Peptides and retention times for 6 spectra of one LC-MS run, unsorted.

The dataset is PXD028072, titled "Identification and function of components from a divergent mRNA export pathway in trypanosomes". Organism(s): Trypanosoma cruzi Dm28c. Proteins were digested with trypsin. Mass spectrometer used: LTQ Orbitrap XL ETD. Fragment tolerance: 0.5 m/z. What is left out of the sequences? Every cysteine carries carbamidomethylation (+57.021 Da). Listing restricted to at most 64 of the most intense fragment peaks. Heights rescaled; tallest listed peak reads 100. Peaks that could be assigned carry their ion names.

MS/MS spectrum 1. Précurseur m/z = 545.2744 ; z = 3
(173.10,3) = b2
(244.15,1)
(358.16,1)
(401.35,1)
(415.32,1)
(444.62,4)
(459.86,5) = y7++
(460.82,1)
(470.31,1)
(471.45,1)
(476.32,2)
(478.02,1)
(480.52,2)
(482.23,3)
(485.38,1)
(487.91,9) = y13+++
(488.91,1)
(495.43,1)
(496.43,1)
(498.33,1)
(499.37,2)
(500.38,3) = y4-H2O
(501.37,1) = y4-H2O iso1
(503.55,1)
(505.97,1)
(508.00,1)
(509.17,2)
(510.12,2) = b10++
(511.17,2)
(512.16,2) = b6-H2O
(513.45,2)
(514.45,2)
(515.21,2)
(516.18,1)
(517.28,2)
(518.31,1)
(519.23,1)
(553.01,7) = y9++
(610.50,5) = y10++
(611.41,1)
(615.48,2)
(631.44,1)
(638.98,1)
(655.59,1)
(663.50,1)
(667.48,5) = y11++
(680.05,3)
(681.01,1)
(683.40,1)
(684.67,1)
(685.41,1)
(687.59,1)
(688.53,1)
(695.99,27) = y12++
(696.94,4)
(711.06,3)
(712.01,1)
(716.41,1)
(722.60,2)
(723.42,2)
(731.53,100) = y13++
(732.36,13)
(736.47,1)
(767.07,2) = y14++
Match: TAAGNDGEFRPFVPR (very high)
Recorded at 43.6 min

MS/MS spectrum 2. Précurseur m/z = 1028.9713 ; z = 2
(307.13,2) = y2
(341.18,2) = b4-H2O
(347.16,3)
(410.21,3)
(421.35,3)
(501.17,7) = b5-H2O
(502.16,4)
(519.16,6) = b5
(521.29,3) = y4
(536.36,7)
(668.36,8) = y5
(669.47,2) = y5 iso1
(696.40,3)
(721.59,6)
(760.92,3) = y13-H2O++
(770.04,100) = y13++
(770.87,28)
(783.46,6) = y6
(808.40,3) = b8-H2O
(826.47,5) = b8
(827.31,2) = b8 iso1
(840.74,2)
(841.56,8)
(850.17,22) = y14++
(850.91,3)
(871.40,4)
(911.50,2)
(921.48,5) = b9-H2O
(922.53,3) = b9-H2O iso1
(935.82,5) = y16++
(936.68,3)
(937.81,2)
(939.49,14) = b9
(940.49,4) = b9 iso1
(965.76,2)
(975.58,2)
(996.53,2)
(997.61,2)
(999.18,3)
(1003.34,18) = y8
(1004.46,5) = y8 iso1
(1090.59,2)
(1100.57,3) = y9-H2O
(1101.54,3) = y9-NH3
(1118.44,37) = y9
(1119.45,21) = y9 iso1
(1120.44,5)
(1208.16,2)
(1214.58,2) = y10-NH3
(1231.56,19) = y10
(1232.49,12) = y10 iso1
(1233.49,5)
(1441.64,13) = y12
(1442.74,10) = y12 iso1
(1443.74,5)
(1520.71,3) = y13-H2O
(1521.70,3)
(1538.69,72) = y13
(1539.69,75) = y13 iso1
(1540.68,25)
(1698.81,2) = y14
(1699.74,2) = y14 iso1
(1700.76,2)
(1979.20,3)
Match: ADATCPPLIDGYDFTLCK (very high)
Recorded at 63.0 min

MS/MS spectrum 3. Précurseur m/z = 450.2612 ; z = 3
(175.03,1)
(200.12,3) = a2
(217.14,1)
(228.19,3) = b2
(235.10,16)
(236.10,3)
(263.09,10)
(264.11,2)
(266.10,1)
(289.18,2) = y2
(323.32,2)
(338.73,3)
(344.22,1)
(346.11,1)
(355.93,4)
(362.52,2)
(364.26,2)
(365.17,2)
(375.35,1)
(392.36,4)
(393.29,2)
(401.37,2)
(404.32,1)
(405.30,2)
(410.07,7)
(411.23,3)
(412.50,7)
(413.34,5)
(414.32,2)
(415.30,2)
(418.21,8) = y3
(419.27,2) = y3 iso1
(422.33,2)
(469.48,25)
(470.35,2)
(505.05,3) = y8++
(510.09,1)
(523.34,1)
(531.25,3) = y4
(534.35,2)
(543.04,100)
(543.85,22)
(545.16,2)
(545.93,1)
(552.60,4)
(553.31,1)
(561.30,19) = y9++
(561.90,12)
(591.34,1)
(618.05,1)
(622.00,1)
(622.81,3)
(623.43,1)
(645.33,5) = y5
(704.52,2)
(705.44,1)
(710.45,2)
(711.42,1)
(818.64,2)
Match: NLIHLINIENR (very high)
Recorded at 50.7 min

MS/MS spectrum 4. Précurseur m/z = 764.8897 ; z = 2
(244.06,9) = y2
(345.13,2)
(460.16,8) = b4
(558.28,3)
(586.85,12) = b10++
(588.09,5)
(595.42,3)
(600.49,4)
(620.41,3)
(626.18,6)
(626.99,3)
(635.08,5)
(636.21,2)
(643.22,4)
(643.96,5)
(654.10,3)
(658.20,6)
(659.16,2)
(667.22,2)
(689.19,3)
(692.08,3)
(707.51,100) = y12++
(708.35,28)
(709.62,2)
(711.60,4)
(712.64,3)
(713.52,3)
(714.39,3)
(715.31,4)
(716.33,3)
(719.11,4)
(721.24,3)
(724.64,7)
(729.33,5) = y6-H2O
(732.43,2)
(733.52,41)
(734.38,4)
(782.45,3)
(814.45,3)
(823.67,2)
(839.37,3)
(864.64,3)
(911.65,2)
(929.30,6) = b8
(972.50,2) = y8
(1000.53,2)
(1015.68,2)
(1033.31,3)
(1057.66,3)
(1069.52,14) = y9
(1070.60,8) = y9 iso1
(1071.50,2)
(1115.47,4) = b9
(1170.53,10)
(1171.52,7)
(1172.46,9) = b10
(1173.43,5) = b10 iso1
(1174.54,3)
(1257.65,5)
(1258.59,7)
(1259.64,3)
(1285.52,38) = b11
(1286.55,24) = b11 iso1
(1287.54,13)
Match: DGMRPPQFWGLPK (very high)
Recorded at 55.7 min

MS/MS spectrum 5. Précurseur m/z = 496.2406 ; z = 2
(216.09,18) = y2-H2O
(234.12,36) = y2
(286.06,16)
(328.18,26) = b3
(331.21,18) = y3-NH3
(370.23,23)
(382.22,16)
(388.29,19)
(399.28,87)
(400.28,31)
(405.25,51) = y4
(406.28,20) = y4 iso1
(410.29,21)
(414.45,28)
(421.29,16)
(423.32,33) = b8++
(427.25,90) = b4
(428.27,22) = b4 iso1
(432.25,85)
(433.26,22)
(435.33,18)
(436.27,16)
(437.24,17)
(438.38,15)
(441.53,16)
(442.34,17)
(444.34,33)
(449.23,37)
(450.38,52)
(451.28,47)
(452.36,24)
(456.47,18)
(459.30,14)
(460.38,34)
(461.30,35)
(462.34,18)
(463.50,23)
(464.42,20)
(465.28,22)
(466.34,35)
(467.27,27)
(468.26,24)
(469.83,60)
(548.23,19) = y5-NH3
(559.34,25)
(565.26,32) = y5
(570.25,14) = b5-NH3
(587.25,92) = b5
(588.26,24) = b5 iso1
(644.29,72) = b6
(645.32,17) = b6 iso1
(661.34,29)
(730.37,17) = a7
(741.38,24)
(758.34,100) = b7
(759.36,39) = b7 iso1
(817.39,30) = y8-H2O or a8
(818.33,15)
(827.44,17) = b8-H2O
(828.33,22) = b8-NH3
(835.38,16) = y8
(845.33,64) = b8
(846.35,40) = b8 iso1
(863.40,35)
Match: RGNVCGNSK (very high)
Recorded at 16.1 min

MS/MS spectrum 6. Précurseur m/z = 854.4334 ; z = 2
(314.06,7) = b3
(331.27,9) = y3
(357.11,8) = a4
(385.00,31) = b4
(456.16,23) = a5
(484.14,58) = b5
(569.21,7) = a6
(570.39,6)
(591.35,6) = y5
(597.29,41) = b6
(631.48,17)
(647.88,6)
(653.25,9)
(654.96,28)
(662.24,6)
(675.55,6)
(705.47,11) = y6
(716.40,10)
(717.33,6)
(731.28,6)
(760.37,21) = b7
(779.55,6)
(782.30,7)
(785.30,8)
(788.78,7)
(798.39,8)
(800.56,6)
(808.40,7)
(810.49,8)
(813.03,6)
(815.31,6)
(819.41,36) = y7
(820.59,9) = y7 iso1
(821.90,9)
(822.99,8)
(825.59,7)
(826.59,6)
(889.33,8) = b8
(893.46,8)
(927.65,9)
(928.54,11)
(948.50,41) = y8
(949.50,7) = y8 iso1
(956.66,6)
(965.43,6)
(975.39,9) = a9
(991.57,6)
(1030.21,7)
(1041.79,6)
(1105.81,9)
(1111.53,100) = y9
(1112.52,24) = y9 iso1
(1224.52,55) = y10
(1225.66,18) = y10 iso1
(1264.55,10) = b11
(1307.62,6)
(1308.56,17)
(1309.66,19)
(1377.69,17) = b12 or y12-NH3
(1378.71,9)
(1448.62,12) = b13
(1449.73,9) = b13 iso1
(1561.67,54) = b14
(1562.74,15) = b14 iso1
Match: [Gln->pyro-Glu]-QSDAVIYENNFLAIK (very high)
Recorded at 70.9 min